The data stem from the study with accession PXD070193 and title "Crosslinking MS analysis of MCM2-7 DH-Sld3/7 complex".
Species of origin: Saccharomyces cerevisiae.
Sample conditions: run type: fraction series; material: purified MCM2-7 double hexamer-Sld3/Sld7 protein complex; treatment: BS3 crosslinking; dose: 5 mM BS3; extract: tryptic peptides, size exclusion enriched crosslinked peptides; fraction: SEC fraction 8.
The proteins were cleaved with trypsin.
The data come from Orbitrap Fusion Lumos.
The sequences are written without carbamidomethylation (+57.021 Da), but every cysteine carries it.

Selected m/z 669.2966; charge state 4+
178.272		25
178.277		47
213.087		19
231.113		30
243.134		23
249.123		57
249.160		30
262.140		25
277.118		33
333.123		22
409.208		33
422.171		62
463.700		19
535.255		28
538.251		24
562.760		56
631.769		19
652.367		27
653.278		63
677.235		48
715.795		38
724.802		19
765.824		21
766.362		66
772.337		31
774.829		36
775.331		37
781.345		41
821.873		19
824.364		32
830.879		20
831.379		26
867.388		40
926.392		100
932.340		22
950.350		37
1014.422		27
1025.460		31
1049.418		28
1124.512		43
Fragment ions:
* 243.134 = int LE
* 249.123 = a2
* 262.140 = y2
* 277.118 = b2
* 333.123 = int GGAM(ox)
* 409.208 = y3
* 422.171 = b3-H2O
* 463.700 = y7(2+)
* 535.255 = b4-H2O
* 538.251 = y4
* 653.278 = y5
* 715.795 = y13-H2O(2+)
* 724.802 = y13(2+)
* 766.362 = y6
* 772.337 = y14-H2O(2+)
* 781.345 = y14(2+)
* 821.873 = y15-H2O(2+)
* 830.879 = y15(2+)
* 831.379 = y15(2+)+i
* 867.388 = b8
* 926.392 = y7
* 1014.422 = b9
* 1025.460 = y8
Possible peptides:
1. EFYLEGGAM(ox)VLADGGVVCIDEFDK plus an aluminium ion in place of three protons (+23.958 Da), site not determined - very likely
Protein: Minichromosome maintenance protein 5 (MCM5, P29496)
Residues: 461-484
Organism: Saccharomyces cerevisiae
Observed mass: 2673.157 Da